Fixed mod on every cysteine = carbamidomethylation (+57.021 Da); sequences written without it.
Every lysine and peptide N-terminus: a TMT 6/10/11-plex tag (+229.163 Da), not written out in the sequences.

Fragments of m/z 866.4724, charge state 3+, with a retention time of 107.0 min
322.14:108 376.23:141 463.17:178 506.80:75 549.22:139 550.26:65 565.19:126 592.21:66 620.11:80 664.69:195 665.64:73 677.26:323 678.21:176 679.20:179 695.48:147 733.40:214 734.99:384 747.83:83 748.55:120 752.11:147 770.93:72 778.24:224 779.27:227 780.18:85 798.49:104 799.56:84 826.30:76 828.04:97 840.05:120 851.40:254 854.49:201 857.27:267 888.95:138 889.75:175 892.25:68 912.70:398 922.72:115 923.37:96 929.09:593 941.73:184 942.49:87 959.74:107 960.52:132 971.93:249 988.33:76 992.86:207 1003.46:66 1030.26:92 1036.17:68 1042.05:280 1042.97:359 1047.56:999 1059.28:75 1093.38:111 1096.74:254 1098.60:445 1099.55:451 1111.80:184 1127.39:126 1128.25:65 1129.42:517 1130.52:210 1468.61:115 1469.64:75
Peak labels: y1 376.23, y2 463.17, y3 592.21, y10-H2O++ 677.26, y4 679.20, y11++ 734.99, y5 826.30, b15++ 959.74, b16++ 1003.46, b7 1030.26, b8 1129.42, b8 iso1 1130.52, y11 1468.61, y11 iso1 1469.64
Proposed peptide: QLQACSLVPGFIDIFSESK
Chance of being right: 0.90
Formula: C112[13C]8H191N25[15N]2O34S; Precursor error: -0.9 ppm; Explained intensity: 21%; Bonds covered: 7 of 18; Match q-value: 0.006; From protein: Zinc finger ZZ-type and EF-hand domain-containing protein 1 (Zzef1, Q5SSH7); Protein positions: 158-176; Observed mass: 2596.395 Da; Order taken from the database: Q1-L7, P9-I14

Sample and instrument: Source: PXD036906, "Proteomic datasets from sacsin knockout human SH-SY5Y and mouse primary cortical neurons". Sample source (organism): Mus musculus. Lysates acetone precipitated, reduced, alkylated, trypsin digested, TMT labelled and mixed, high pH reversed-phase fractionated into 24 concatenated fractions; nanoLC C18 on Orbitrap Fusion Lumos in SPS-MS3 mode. enzyme=trypsin. Fragmentation technique: CID. MS2 resolution: low (0.5 m/z tolerance).